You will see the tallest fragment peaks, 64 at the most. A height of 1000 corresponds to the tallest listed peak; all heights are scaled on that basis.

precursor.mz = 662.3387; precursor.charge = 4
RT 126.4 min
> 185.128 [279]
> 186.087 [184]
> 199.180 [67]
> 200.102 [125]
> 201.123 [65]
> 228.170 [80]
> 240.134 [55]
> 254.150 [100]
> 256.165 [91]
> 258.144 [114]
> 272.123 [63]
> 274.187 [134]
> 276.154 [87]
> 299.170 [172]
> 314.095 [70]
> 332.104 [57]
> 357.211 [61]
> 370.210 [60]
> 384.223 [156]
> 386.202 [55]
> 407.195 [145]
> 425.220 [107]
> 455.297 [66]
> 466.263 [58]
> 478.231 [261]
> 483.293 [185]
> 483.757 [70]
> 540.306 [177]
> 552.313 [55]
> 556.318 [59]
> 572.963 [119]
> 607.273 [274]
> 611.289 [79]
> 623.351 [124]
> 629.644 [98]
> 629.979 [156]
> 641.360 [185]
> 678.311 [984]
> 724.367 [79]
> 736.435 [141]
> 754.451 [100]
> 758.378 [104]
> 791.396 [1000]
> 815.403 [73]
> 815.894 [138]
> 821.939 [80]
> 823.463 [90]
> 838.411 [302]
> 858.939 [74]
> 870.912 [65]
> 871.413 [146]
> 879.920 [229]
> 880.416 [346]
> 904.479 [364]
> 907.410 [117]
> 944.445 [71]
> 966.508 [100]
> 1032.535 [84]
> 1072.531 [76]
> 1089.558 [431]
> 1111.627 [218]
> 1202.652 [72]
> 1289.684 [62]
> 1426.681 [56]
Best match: AIAQVGTISANSDESIGQIIAEAMEK
Match probability: 0.99
Alternative assignments: none
Calculated monoisotopic mass: 2645.3218 Da; Matched intensity: 62%; Bonds covered: 16 of 25; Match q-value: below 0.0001; Organism: Pseudomonas aeruginosa; Neutral mass: 2645.326 Da; Order taken from the database: A1-I2, G6-T7, I8-E14, E25-K26
Fragment annotation:
> 185.128 [279] (b2)
> 186.087 [184] (AN internal)
> 199.180 [67] (?)
> 200.102 [125] (AQ internal)
> 201.123 [65] (IS internal)
> 228.170 [80] (a3)
> 240.134 [55] (?)
> 254.150 [100] (?)
> 256.165 [91] (b3)
> 258.144 [114] (y2-H2O)
> 272.123 [63] (AEA internal)
> 274.187 [134] (?)
> 276.154 [87] (y2)
> 299.170 [172] (AQV internal)
> 314.095 [70] (?)
> 332.104 [57] (?)
> 357.211 [61] (?)
> 370.210 [60] (?)
> 384.223 [156] (b4)
> 386.202 [55] (QVGT internal)
> 407.195 [145] (y3)
> 425.220 [107] (?)
> 455.297 [66] (a5)
> 466.263 [58] (b5-NH3)
> 478.231 [261] (y4)
> 483.293 [185] (b5)
> 483.757 [70] (?)
> 540.306 [177] (?)
> 552.313 [55] (?)
> 556.318 [59] (?)
> 572.963 [119] (?)
> 607.273 [274] (y5)
> 611.289 [79] (?)
> 623.351 [124] (b7-H2O)
> 629.644 [98] (?)
> 629.979 [156] (?)
> 641.360 [185] (b7)
> 678.311 [984] (y6)
> 724.367 [79] (?)
> 736.435 [141] (b8-H2O)
> 754.451 [100] (?)
> 758.378 [104] (?)
> 791.396 [1000] (y7)
> 815.403 [73] (?)
> 815.894 [138] (?)
> 821.939 [80] (?)
> 823.463 [90] (b9-H2O)
> 838.411 [302] (?)
> 858.939 [74] (?)
> 870.912 [65] (?)
> 871.413 [146] (?)
> 879.920 [229] (?)
> 880.416 [346] (?)
> 904.479 [364] (y8)
> 907.410 [117] (?)
> 944.445 [71] (?)
> 966.508 [100] (?)
> 1032.535 [84] (y9)
> 1072.531 [76] (y10-NH3)
> 1089.558 [431] (y10)
> 1111.627 [218] (?)
> 1202.652 [72] (y11)
> 1289.684 [62] (y12)
> 1426.681 [56] (b15-H2O)

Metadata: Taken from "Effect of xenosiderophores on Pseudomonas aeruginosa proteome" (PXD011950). Sample: Pseudomonas aeruginosa PAO1. Cleavage enzyme: trypsin. Instrument for these spectra: Q Exactive.